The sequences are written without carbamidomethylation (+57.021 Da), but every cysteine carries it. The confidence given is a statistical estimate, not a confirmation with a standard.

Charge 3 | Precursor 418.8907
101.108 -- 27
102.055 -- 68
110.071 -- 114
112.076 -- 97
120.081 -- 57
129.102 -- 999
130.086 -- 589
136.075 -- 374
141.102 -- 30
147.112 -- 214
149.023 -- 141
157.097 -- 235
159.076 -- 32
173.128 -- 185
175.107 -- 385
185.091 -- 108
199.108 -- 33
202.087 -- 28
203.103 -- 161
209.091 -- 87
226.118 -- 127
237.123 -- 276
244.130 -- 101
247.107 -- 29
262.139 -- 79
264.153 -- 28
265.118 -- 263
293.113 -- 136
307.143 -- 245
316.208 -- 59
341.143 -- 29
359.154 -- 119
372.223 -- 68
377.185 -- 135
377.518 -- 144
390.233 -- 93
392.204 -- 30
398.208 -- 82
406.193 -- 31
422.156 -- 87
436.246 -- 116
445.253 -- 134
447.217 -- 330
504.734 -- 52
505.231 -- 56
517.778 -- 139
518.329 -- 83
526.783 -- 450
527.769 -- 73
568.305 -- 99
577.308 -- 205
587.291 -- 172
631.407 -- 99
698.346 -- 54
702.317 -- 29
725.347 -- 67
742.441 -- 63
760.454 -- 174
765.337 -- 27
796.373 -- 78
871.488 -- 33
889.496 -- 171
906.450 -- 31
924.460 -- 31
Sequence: TTYEEIKKDK
Confidence: very high, 99%
Modified residues: none; Elemental formula: C55H91N13O20; Theoretical neutral mass: 1253.6503 Da; Error: -0.0 ppm; Matched intensity: 66%; Bonds covered: 9 of 9; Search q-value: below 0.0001; From protein: ADF-H domain-containing protein (100113672, A0A7M7LJ61); Residues: 13-22; Precursor neutral mass: 1253.650 Da
Explained peaks: y1 +K (147.112), y2 +D (262.139), y3 +K (390.233), y4 +K (518.329), y5 +I (631.407), y5++ (316.208), y6 +E (760.454), y7 +E (889.496), y7++ (445.253), y8++ +Y (526.783), y9++ +T (577.308), b2 +TT (203.103), y1-H2O (129.102), y1-NH3 (130.086), y2-H2O (244.130), y3-H2O (372.223), y6-H2O (742.441), y7-H2O (871.488), y7-H2O++ (436.246), y8-H2O++ (517.778), y9-H2O++ (568.305), b2-H2O (185.091), a2 (175.107), internal TY-CO (237.123), internal TY-H2O (247.107), internal TY (265.118), internal YE (293.113), internal YEE (422.156), imm(K) (101.108), imm(E) (102.055), imm(Y) (136.075)

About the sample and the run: Sample organism: Nasonia vitripennis. Digest: trypsin. The spectra were recorded on Q Exactive HF.